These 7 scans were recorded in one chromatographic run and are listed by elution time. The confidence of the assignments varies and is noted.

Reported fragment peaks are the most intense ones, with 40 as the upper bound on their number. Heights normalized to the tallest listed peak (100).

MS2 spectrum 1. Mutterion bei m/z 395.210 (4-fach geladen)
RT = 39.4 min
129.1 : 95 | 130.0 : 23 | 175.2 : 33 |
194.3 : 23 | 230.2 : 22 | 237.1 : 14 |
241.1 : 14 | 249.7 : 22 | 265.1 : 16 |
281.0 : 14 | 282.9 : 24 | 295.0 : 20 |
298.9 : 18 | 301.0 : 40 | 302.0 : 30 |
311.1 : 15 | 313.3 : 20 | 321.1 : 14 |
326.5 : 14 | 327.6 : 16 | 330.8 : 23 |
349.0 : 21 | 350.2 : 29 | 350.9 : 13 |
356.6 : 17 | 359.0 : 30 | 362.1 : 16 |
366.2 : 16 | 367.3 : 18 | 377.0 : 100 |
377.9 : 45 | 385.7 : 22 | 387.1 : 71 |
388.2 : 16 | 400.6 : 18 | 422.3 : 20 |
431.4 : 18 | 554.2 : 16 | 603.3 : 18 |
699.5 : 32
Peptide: KSS(ph)PATKVPSKPDR
Reliability: 70%
Other possibilities: KS(ph)SPATKVPSKPDR (10%); KSSPAT(ph)KVPSKPDR (5%)
These differ only in where the modification sits.
Neutral mass: 1576.811 Da
Marked peaks (first sequence):
129.1 : 95 <n/a> | 130.0 : 23 <n/a> | 175.2 : 33 <y1> |
194.3 : 23 <y3^2+> | 230.2 : 22 <n/a> | 237.1 : 14 <n/a> |
241.1 : 14 <n/a> | 249.7 : 22 <n/a> | 265.1 : 16 <n/a> |
281.0 : 14 <n/a> | 282.9 : 24 <n/a> | 295.0 : 20 <n/a> |
298.9 : 18 <n/a> | 301.0 : 40 <n/a> | 302.0 : 30 <n/a> |
311.1 : 15 <n/a> | 313.3 : 20 <n/a> | 321.1 : 14 <n/a> |
326.5 : 14 <b9^3+ or b6^2+> | 327.6 : 16 <n/a> | 330.8 : 23 <n/a> |
349.0 : 21 <n/a> | 350.2 : 29 <n/a> | 350.9 : 13 <n/a> |
356.6 : 17 <n/a> | 359.0 : 30 <n/a> | 362.1 : 16 <n/a> |
366.2 : 16 <b3-NH3> | 367.3 : 18 <y10^3+> | 377.0 : 100 <n/a> |
377.9 : 45 <n/a> | 385.7 : 22 <n/a> | 387.1 : 71 <y3> |
388.2 : 16 <y3 isotope> | 400.6 : 18 <n/a> | 422.3 : 20 <n/a> |
431.4 : 18 <b8-H2O^2+> | 554.2 : 16 <n/a> | 603.3 : 18 <n/a> |
699.5 : 32 <y6>

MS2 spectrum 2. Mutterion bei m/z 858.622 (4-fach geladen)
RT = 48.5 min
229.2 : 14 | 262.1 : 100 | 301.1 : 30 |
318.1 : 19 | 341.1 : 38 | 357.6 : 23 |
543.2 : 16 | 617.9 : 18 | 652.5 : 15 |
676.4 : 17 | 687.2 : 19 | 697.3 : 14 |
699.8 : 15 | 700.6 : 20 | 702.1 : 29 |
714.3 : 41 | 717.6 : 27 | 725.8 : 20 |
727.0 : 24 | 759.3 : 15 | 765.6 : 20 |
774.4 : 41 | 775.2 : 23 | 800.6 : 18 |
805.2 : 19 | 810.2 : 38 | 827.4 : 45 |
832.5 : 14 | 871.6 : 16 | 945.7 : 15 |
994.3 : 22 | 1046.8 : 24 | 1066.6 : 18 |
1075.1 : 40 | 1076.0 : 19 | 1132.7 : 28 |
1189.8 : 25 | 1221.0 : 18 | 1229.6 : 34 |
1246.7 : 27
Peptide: YHQNNGIINNDGSNNNDNNNSNNNNREDSR
Reliability: 90%
Elemental formula: C130H199N53O58
Neutral mass: 3430.459 Da
Marked peaks:
229.2 : 14 <n/a> | 262.1 : 100 <y2> | 301.1 : 30 <b2> |
318.1 : 19 <n/a> | 341.1 : 38 <n/a> | 357.6 : 23 <b6^2+> |
543.2 : 16 <b4> | 617.9 : 18 <n/a> | 652.5 : 15 <n/a> |
676.4 : 17 <n/a> | 687.2 : 19 <n/a> | 697.3 : 14 <b6-NH3> |
699.8 : 15 <n/a> | 700.6 : 20 <n/a> | 702.1 : 29 <n/a> |
714.3 : 41 <b6> | 717.6 : 27 <n/a> | 725.8 : 20 <n/a> |
727.0 : 24 <n/a> | 759.3 : 15 <y6-NH3> | 765.6 : 20 <n/a> |
774.4 : 41 <y13^2+> | 775.2 : 23 <n/a> | 800.6 : 18 <n/a> |
805.2 : 19 <n/a> | 810.2 : 38 <n/a> | 827.4 : 45 <b7> |
832.5 : 14 <n/a> | 871.6 : 16 <n/a> | 945.7 : 15 <y16^2+> |
994.3 : 22 <n/a> | 1046.8 : 24 <y18^2+> | 1066.6 : 18 <n/a> |
1075.1 : 40 <y19^2+> | 1076.0 : 19 <n/a> | 1132.7 : 28 <y20^2+> |
1189.8 : 25 <y21^2+> | 1221.0 : 18 <n/a> | 1229.6 : 34 <n/a> |
1246.7 : 27 <y22^2+>

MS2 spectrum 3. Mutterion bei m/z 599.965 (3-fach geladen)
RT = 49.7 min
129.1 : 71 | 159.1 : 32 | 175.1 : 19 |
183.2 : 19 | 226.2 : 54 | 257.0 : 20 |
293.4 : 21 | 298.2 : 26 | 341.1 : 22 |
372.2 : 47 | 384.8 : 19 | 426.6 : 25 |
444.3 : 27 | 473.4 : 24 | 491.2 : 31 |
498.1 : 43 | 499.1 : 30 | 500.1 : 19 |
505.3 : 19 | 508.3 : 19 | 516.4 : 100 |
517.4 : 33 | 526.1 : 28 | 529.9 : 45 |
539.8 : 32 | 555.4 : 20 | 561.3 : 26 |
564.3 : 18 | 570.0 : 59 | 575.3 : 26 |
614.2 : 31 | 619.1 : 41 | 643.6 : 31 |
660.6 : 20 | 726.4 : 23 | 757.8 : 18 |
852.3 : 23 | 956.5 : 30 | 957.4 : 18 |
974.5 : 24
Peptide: KQTASPLSSS(ph)TEEPKK
Reliability: 35%
Other possibilities: KQTASPLSS(ph)STEEPKK (25%); KQTASPLSSST(ph)EEPKK (25%)
These differ only in where the modification sits.
Neutral mass: 1796.873 Da
Marked peaks (first sequence):
129.1 : 71 <y1-H2O or b2^2+> | 159.1 : 32 <n/a> | 175.1 : 19 <n/a> |
183.2 : 19 <n/a> | 226.2 : 54 <n/a> | 257.0 : 20 <b2> |
293.4 : 21 <n/a> | 298.2 : 26 <n/a> | 341.1 : 22 <b3-NH3> |
372.2 : 47 <y3> | 384.8 : 19 <n/a> | 426.6 : 25 <n/a> |
444.3 : 27 <y8-H3PO4^2+> | 473.4 : 24 <n/a> | 491.2 : 31 <n/a> |
498.1 : 43 <n/a> | 499.1 : 30 <n/a> | 500.1 : 19 <n/a> |
505.3 : 19 <n/a> | 508.3 : 19 <n/a> | 516.4 : 100 <b5> |
517.4 : 33 <b5 isotope> | 526.1 : 28 <n/a> | 529.9 : 45 <n/a> |
539.8 : 32 <n/a> | 555.4 : 20 <n/a> | 561.3 : 26 <n/a> |
564.3 : 18 <n/a> | 570.0 : 59 <n/a> | 575.3 : 26 <n/a> |
614.2 : 31 <n/a> | 619.1 : 41 <n/a> | 643.6 : 31 <n/a> |
660.6 : 20 <n/a> | 726.4 : 23 <b7> | 757.8 : 18 <n/a> |
852.3 : 23 <n/a> | 956.5 : 30 <n/a> | 957.4 : 18 <n/a> |
974.5 : 24 <y9-H3PO4>

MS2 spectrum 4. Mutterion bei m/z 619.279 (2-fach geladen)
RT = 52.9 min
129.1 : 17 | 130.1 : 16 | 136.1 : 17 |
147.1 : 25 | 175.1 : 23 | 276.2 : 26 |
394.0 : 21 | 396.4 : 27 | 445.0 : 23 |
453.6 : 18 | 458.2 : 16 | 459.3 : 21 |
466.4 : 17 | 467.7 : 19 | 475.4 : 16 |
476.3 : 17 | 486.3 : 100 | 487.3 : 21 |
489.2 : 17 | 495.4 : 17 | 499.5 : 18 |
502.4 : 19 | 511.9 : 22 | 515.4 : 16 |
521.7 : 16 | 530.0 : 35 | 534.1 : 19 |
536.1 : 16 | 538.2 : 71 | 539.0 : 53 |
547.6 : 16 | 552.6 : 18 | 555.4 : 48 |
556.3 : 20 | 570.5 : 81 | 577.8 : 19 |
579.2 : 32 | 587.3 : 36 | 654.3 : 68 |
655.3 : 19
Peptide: SM(ox)NHVS(ph)PITR
Reliability: 95%
Elemental formula: C47H81N16O19PS
Neutral mass: 1236.543 Da
Marked peaks:
129.1 : 17 <n/a> | 130.1 : 16 <n/a> | 136.1 : 17 <n/a> |
147.1 : 25 <n/a> | 175.1 : 23 <y1> | 276.2 : 26 <y2> |
394.0 : 21 <n/a> | 396.4 : 27 <n/a> | 445.0 : 23 <n/a> |
453.6 : 18 <n/a> | 458.2 : 16 <a4> | 459.3 : 21 <n/a> |
466.4 : 17 <n/a> | 467.7 : 19 <n/a> | 475.4 : 16 <n/a> |
476.3 : 17 <n/a> | 486.3 : 100 <y4 or b4> | 487.3 : 21 <n/a> |
489.2 : 17 <n/a> | 495.4 : 17 <n/a> | 499.5 : 18 <n/a> |
502.4 : 19 <y8^2+> | 511.9 : 22 <n/a> | 515.4 : 16 <n/a> |
521.7 : 16 <n/a> | 530.0 : 35 <n/a> | 534.1 : 19 <n/a> |
536.1 : 16 <n/a> | 538.2 : 71 <n/a> | 539.0 : 53 <n/a> |
547.6 : 16 <n/a> | 552.6 : 18 <n/a> | 555.4 : 48 <y5-H3PO4> |
556.3 : 20 <y5-H3PO4 isotope> | 570.5 : 81 <parent-H3PO4^2+> | 577.8 : 19 <n/a> |
579.2 : 32 <n/a> | 587.3 : 36 <n/a> | 654.3 : 68 <b6-H3PO4 or y6-H3PO4> |
655.3 : 19 <n/a>

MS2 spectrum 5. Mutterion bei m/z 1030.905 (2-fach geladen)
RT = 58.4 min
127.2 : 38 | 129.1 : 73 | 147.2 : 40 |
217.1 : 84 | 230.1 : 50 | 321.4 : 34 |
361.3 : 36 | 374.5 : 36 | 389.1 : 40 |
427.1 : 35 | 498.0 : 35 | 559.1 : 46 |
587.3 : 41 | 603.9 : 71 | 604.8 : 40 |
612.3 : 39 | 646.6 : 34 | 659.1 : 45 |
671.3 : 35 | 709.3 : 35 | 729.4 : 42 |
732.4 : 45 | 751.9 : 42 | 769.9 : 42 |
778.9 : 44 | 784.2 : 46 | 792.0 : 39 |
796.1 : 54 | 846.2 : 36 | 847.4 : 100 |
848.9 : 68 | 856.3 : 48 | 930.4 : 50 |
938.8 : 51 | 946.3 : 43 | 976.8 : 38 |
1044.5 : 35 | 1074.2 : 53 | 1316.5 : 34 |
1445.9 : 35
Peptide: SEGDEES(ph)DDAVDENDVKK
Reliability: 95%
Elemental formula: C77H122N21O43P
Neutral mass: 2059.795 Da
Marked peaks:
127.2 : 38 <n/a> | 129.1 : 73 <y1-H2O> | 147.2 : 40 <y1> |
217.1 : 84 <b2> | 230.1 : 50 <n/a> | 321.4 : 34 <n/a> |
361.3 : 36 <n/a> | 374.5 : 36 <y3> | 389.1 : 40 <b4> |
427.1 : 35 <n/a> | 498.0 : 35 <n/a> | 559.1 : 46 <n/a> |
587.3 : 41 <n/a> | 603.9 : 71 <n/a> | 604.8 : 40 <n/a> |
612.3 : 39 <n/a> | 646.6 : 34 <n/a> | 659.1 : 45 <n/a> |
671.3 : 35 <n/a> | 709.3 : 35 <n/a> | 729.4 : 42 <n/a> |
732.4 : 45 <y6> | 751.9 : 42 <n/a> | 769.9 : 42 <n/a> |
778.9 : 44 <n/a> | 784.2 : 46 <n/a> | 792.0 : 39 <n/a> |
796.1 : 54 <n/a> | 846.2 : 36 <n/a> | 847.4 : 100 <y7> |
848.9 : 68 <n/a> | 856.3 : 48 <n/a> | 930.4 : 50 <n/a> |
938.8 : 51 <n/a> | 946.3 : 43 <b9-H3PO4> | 976.8 : 38 <n/a> |
1044.5 : 35 <n/a> | 1074.2 : 53 <n/a> | 1316.5 : 34 <y12-H3PO4> |
1445.9 : 35 <n/a>

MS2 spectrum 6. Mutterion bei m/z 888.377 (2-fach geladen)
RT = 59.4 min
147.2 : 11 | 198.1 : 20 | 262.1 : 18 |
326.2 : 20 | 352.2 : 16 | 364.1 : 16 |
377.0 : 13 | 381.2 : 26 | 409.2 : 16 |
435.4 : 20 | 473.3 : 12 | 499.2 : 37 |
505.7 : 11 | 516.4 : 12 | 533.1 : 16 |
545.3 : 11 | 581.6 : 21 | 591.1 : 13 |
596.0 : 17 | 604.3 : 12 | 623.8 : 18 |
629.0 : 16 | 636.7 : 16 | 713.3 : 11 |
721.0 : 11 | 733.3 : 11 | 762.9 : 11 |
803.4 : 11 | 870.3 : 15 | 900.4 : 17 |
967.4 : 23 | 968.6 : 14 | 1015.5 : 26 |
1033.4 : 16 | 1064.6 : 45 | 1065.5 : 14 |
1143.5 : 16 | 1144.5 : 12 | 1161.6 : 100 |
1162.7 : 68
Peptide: T(ph)SAQM(ox)PPPHENIDDK
Reliability: 60%
Other possibilities: TS(ph)AQM(ox)PPPHENIDDK (35%)
These differ only in where the modification sits.
Neutral mass: 1774.739 Da
Marked peaks (first sequence):
147.2 : 11 <y1> | 198.1 : 20 <n/a> | 262.1 : 18 <y2> |
326.2 : 20 <n/a> | 352.2 : 16 <n/a> | 364.1 : 16 <n/a> |
377.0 : 13 <y3> | 381.2 : 26 <n/a> | 409.2 : 16 <n/a> |
435.4 : 20 <n/a> | 473.3 : 12 <b9-H3PO4^2+> | 499.2 : 37 <n/a> |
505.7 : 11 <n/a> | 516.4 : 12 <n/a> | 533.1 : 16 <n/a> |
545.3 : 11 <n/a> | 581.6 : 21 <n/a> | 591.1 : 13 <n/a> |
596.0 : 17 <n/a> | 604.3 : 12 <y5> | 623.8 : 18 <n/a> |
629.0 : 16 <n/a> | 636.7 : 16 <n/a> | 713.3 : 11 <n/a> |
721.0 : 11 <n/a> | 733.3 : 11 <y6> | 762.9 : 11 <n/a> |
803.4 : 11 <n/a> | 870.3 : 15 <y7> | 900.4 : 17 <n/a> |
967.4 : 23 <y8> | 968.6 : 14 <y8 isotope> | 1015.5 : 26 <n/a> |
1033.4 : 16 <n/a> | 1064.6 : 45 <y9> | 1065.5 : 14 <y9 isotope> |
1143.5 : 16 <y10-H2O> | 1144.5 : 12 <n/a> | 1161.6 : 100 <y10> |
1162.7 : 68 <y10 isotope>

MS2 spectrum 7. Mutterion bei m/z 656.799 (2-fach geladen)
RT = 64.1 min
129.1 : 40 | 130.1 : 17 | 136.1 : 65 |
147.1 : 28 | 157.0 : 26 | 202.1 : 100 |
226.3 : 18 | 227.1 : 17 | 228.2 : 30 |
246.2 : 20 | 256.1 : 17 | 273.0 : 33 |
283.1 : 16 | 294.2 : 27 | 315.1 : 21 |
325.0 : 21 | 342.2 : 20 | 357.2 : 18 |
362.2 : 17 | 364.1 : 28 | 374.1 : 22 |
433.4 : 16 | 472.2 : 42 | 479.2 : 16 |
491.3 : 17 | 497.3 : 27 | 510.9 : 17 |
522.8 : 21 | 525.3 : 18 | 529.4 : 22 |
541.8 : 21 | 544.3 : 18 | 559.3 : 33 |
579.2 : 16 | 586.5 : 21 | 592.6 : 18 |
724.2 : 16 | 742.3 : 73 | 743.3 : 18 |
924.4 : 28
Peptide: SNASIS(ph)SNPEVK
Reliability: 55%
Other possibilities: SNASISS(ph)NPEVK (35%)
These differ only in where the modification sits.
Neutral mass: 1311.583 Da
Marked peaks (first sequence):
129.1 : 40 <y1-H2O> | 130.1 : 17 <n/a> | 136.1 : 65 <n/a> |
147.1 : 28 <y1> | 157.0 : 26 <n/a> | 202.1 : 100 <b2> |
226.3 : 18 <n/a> | 227.1 : 17 <n/a> | 228.2 : 30 <y2-H2O> |
246.2 : 20 <y2> | 256.1 : 17 <b3-NH3> | 273.0 : 33 <b3> |
283.1 : 16 <n/a> | 294.2 : 27 <n/a> | 315.1 : 21 <n/a> |
325.0 : 21 <n/a> | 342.2 : 20 <b4-H2O> | 357.2 : 18 <y3-H2O> |
362.2 : 17 <n/a> | 364.1 : 28 <n/a> | 374.1 : 22 <n/a> |
433.4 : 16 <n/a> | 472.2 : 42 <y4> | 479.2 : 16 <n/a> |
491.3 : 17 <n/a> | 497.3 : 27 <n/a> | 510.9 : 17 <n/a> |
522.8 : 21 <n/a> | 525.3 : 18 <n/a> | 529.4 : 22 <n/a> |
541.8 : 21 <n/a> | 544.3 : 18 <n/a> | 559.3 : 33 <n/a> |
579.2 : 16 <n/a> | 586.5 : 21 <y5> | 592.6 : 18 <n/a> |
724.2 : 16 <n/a> | 742.3 : 73 <y7-H3PO4> | 743.3 : 18 <n/a> |
924.4 : 28 <n/a>

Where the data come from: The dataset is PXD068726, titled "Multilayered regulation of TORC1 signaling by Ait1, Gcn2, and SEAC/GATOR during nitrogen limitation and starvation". Origin (species): Saccharomyces cerevisiae. The study examines how the TORC1 regulators Ait1, Gcn2 and SEAC/GATOR tune TORC1 signalling in budding yeast as cells shift from glutamine to proline medium and then to complete nitrogen starvation. Phosphoproteomics, with total protein measured from the enrichment flow-through, is compared across mutant strains and nitrogen conditions. Enzyme used for proteolysis: trypsin. Acquisition was done on Orbitrap Fusion Lumos. Fragment m/z values are accurate only to about 0.5.